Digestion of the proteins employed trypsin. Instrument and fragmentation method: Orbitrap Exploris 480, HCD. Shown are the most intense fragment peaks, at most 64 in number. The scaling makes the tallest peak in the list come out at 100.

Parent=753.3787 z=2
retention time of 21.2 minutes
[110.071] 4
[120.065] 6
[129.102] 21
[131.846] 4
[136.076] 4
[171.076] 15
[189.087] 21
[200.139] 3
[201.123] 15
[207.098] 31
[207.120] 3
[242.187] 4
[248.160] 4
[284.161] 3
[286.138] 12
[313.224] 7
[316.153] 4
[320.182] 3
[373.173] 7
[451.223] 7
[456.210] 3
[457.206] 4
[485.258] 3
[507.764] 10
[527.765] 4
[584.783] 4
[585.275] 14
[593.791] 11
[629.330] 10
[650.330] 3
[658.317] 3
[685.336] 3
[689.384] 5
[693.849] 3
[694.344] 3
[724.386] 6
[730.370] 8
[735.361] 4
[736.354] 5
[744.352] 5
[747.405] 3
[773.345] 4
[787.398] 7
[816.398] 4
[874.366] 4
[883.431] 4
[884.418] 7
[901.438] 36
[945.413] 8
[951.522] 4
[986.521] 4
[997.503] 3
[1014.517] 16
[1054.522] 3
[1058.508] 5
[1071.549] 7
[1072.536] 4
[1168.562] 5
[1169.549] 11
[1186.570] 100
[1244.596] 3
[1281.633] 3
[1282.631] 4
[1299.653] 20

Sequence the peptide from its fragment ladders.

The precursor at m/z 753.3787 with charge 2+ has a neutral mass of 1504.743 Da.

We read the y series from the C-terminus, starting from water plus a proton (19.018):
y1 120.065: +101.047 = T
y2 207.098: +87.033 = S
y3 320.182: +113.084 = L/I
Step from the last y ion to MH+: 1185.57 = unidentified residues

b ions: N-terminus first, starting mass one proton (1.007):
b2 242.187: +241.180 = a gap consistent with K + L/I
b3 313.224: +71.037 = A
b? 629.330: +316.106 = unidentified residues
b? 730.370: +101.040 = T
b? 787.398: +57.028 = G
b? 901.438: +114.040 = N
b? 1014.517: +113.079 = L/I
b? 1071.549: +57.032 = G
b? 1186.570: +115.021 = D
b? 1299.653: +113.083 = L/I
The whole peptide (MH+ - H2O) lies 188.09 above the last b ion, matching a gap consistent with S + T

The steps fix [gap 241.180]A[gap 316.106]TGNLGDLST, where a mass stands for residues that they leave open. Any L could be I.

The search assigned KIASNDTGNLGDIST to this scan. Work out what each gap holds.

- KI: calculated 241.179, observed 241.180
- SND: calculated 316.102, observed 316.106
The whole peptide comes to 1504.737 Da, against 1504.743 measured.

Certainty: near certain
Marked peaks: 120.065 y1; 189.087 y2-H2O; 201.123 int IS; 207.098 y2; 242.187 b2; 286.138 int LGD; 313.224 b3; 316.153 int DIS; 320.182 y3; 373.173 int GDIS; 451.223 b9²⁺; 507.764 b10²⁺; 527.765 b11-NH3²⁺; 584.783 b12-H2O²⁺; 585.275 b12-NH3²⁺; 593.791 b12²⁺; 629.330 b6; 650.330 b13²⁺; 685.336 b14-NH3²⁺; 693.849 b14²⁺; 730.370 b7; 787.398 b8; 883.431 b9-H2O; 884.418 b9-NH3; 901.438 b9; 986.521 a10; 997.503 b10-NH3; 1014.517 b10; 1054.522 b11-NH3; 1071.549 b11; 1168.562 b12-H2O; 1169.549 b12-NH3; 1186.570 b12; 1281.633 b13-H2O; 1282.631 b13-NH3; 1299.653 b13